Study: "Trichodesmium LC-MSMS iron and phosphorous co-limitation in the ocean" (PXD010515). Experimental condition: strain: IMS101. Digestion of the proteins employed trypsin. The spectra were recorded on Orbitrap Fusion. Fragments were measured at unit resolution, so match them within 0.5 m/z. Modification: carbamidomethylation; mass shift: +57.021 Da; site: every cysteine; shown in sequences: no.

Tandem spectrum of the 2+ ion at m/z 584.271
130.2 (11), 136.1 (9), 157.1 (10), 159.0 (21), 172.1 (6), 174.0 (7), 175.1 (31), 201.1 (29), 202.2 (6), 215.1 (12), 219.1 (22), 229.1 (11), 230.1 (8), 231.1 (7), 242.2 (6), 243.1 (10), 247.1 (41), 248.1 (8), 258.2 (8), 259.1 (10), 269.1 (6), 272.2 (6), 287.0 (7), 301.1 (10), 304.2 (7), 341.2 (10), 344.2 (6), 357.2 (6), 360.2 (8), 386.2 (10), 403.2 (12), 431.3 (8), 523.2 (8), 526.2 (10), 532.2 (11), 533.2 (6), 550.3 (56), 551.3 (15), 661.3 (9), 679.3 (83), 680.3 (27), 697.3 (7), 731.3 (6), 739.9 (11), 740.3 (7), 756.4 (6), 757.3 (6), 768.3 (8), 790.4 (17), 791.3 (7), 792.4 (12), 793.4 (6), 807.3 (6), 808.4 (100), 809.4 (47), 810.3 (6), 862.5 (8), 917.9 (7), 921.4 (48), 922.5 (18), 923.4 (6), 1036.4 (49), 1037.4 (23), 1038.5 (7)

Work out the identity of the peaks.
157.1 [y1-18], 175.1 [y1], 219.1 [a2], 229.1 [b2-18], 247.1 [b2], 287.0 [y2-17], 304.2 [y2], 360.2 [b3], 386.2 [y3-17], 403.2 [y3], 532.2 [y4-18], 550.3 [y4], 551.3 [y4 13C], 661.3 [y5-18], 679.3 [y5], 680.3 [y5 13C], 790.4 [y6-18], 808.4 [y6], 809.4 [y6 13C], 921.4 [y7], 922.5 [y7 13C], 1036.4 [y8], 1037.4 [y8 13C]

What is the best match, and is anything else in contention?
* MDIEEFVER | confident